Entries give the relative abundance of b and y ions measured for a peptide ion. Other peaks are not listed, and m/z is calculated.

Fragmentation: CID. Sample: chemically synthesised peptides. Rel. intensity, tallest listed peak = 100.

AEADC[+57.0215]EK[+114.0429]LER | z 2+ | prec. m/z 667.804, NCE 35
1160.489 ; intensité 14 (b9)
1134.521 ; intensité 15 (y8)
1063.484 ; intensité 19 (y7)
1031.446 ; intensité 12 (b8)
948.457 ; intensité 29 (y6)
918.362 ; intensité 13 (b7)
788.426 ; intensité 21 (y5)
676.224 ; intensité 3 (b6)
659.383 ; intensité 63 (y4)
632.285 ; intensité 10 (y9++)
567.764 ; intensité 100 (y8++)
547.182 ; intensité 6 (b5)
532.245 ; intensité 24 (y7++)
474.732 ; intensité 15 (y6++)
459.685 ; intensité 1 (b7++)
417.246 ; intensité 25 (y3)
387.151 ; intensité 7 (b4)
304.162 ; intensité 19 (y2)
272.124 ; intensité 4 (b3)
201.087 ; intensité 6 (b2)

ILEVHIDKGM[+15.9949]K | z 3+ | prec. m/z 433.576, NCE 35
707.376 ; intensité 1 (y6)
594.292 ; intensité 32 (y5)
593.318 ; intensité 48 (y10++)
536.776 ; intensité 100 (y9++)
479.265 ; intensité 3 (y4)
472.255 ; intensité 15 (y8++)
422.721 ; intensité 5 (y7++)
356.218 ; intensité 2 (b3)
354.191 ; intensité 2 (y6++)
227.175 ; intensité 15 (b2)

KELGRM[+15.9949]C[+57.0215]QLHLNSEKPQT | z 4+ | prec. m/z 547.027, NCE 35
916.473 ; intensité 3 (y8)
856.914 ; intensité 4 (b14++)
803.389 ; intensité 15 (y7)
792.393 ; intensité 2 (b13++)
748.877 ; intensité 1 (b12++)
691.855 ; intensité 3 (b11++)
689.346 ; intensité 17 (y6)
686.335 ; intensité 90 (y17+++)
647.841 ; intensité 2 (y11++)
646.661 ; intensité 3 (b16+++)
643.321 ; intensité 49 (y16+++)
635.313 ; intensité 30 (b10++)
614.310 ; intensité 3 (b15+++)
605.626 ; intensité 5 (y15+++)
602.314 ; intensité 3 (y5)
584.352 ; intensité 2 (b5)
571.612 ; intensité 4 (b14+++)
566.784 ; intensité 3 (b9++)
534.585 ; intensité 10 (y13+++)
528.598 ; intensité 6 (b13+++)
527.270 ; intensité 100 (y9++)
510.242 ; intensité 3 (b8++)
499.587 ; intensité 10 (b12+++)
473.272 ; intensité 3 (y4)
461.573 ; intensité 6 (b11+++)
458.740 ; intensité 5 (y8++)
423.878 ; intensité 9 (b10+++)
345.177 ; intensité 4 (y3)